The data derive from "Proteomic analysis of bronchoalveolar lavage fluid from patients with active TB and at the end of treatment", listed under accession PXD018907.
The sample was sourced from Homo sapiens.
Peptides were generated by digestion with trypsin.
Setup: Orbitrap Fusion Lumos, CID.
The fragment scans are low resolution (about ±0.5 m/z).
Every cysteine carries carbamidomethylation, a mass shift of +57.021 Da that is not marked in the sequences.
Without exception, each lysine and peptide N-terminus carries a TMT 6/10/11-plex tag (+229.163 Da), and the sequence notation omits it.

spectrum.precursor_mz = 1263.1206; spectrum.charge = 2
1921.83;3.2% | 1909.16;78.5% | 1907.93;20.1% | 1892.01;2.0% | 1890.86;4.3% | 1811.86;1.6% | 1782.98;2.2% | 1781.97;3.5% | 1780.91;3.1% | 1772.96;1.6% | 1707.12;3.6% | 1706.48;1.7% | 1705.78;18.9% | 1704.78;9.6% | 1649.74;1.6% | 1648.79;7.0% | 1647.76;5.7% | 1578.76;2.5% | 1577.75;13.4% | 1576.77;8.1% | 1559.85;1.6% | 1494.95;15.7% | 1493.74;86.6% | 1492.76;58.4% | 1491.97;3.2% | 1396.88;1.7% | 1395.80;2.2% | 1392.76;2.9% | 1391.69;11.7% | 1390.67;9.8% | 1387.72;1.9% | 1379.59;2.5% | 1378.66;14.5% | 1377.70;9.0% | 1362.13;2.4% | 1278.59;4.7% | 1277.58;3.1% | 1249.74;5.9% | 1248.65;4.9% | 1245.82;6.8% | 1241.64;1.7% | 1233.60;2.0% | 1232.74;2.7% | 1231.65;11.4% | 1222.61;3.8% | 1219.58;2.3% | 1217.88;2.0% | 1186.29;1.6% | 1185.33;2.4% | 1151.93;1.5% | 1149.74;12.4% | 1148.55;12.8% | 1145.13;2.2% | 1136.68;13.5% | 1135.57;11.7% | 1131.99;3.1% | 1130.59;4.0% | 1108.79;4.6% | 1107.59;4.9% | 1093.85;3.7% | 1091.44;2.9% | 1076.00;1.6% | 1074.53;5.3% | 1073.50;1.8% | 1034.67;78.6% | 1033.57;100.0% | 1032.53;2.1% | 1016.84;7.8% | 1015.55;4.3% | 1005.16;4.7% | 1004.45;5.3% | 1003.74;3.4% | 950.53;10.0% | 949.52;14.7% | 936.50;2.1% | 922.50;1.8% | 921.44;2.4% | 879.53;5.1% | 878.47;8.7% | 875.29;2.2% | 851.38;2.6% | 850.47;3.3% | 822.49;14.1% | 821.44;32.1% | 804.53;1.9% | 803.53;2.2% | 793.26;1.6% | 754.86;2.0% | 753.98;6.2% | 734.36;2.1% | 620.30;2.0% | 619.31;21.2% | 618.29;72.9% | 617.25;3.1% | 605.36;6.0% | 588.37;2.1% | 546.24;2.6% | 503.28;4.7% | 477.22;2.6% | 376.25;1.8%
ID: ICDPYAWLEDPDSEQTK - 99%
Chemical formula: C106[13C]8H171N23[15N]2O37S | Calculated mass: 2524.2198 Da | Explained intensity: 58% | Cleavages seen: 14 of 16 | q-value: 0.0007 | Measured neutral mass: 2524.227 Da
Peak annotations: {"y7+": 1033.57, "y7+ isotope": 1034.67, "b3+": 618.29, "b10+": 1492.76, "y5+": 821.44, "b3+ isotope": 619.31, "y14+": 1907.93, "b6+": 949.52, "y5+ isotope": 822.49, "y8+": 1148.55, "b7+": 1135.57, "b8-NH3+": 1231.65, "b6+ isotope": 950.53, "y10+": 1390.67, "b12+": 1704.78, "b9+": 1377.70, "b5+": 878.47, "y11+": 1576.77, "y12+ isotope": 1648.79, "y3+": 605.36, "y12+": 1647.76, "b5+ isotope": 879.53, "a7+": 1107.59, "b8+": 1248.65, "b2+": 503.28, "y7-H2O+": 1015.55, "y14-NH3+": 1890.86, "y8-H2O+": 1130.59, "a5+": 850.47, "y9+": 1277.58, "b8-NH3+ isotope": 1232.74, "y2+": 477.22, "a6+": 921.44, "y5-H2O+": 803.53, "y4+": 734.36, "y6+": 936.50, "y3-NH3+": 588.37, "y14-NH3+ isotope": 1892.01, "y1+": 376.25}